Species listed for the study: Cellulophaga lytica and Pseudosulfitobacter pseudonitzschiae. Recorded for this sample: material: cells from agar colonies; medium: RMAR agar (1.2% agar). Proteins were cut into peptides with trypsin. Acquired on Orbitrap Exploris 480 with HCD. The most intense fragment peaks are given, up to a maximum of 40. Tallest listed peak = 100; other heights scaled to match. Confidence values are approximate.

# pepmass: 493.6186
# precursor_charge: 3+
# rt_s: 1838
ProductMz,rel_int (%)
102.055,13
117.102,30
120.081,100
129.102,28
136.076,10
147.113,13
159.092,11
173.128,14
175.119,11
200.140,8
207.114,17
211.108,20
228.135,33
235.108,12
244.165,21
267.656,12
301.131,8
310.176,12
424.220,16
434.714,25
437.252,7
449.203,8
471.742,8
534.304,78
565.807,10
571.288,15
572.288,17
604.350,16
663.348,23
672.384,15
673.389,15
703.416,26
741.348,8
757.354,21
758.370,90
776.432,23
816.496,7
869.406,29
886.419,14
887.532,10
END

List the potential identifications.
AKGVTFVIEPYVR
Confidence in the match: confident, 99%
Lower-ranked matches: none in contention

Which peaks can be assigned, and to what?
102.055 (E immonium), 120.081 (b3-H2O(2+)), 136.076 (Y immonium), 175.119 (y1), 200.140 (b2), 267.656 (y4(2+)), 437.252 (y3), 534.304 (y4), 604.350 (b6), 663.348 (y5), 703.416 (b7), 776.432 (y6), 816.496 (b8)

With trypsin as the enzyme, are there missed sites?
Cleavage did not occur after K2; the total is 1.

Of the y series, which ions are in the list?
y1, y3, y4, y5 and y6.